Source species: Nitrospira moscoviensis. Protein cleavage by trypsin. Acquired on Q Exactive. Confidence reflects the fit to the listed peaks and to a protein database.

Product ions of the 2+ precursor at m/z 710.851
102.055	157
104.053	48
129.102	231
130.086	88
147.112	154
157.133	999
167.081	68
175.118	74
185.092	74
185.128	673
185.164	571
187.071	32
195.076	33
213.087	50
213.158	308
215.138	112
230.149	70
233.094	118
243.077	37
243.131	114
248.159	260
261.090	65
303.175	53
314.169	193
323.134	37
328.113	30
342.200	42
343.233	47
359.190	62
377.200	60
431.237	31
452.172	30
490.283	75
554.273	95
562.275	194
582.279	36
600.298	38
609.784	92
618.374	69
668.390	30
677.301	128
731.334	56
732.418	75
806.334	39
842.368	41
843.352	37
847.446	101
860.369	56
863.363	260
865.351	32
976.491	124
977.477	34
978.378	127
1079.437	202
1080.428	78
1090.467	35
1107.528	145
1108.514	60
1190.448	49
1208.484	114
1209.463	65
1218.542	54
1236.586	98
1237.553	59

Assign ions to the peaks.
a2 (157.133); b2 (185.128); y2 (248.159); y1-H2O (129.102); b3 (314.169); E immonium (102.055); y1 (147.112); y9 (1107.528); y8 (976.491); EM-CO internal (233.094); LE internal (243.131); LE-CO internal (215.138); y7 (847.446); y10 (1236.586); y9++ (554.273); y10-H2O++ (609.784); y1-NH3 (130.086); y4 (490.283); y6 (732.418); y2-H2O (230.149); y5 (618.374); EM internal (261.090); y3-H2O (359.190); y3 (377.200); y10-H2O (1218.542); M immonium (104.053); EM-H2O internal (243.077)

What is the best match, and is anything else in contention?
ALEMEDNKLETK [99%]
Probable second peptide in the scan: VLETDGEDMQQR, 2+, precursor 710.82. Ions: y1 (175.118); b2 (213.158); y2 (303.175); b3 (342.200); y3 (431.237); y4 (562.275); y5 (677.301); y7 (863.363); y9 (1079.437); y10 (1208.484)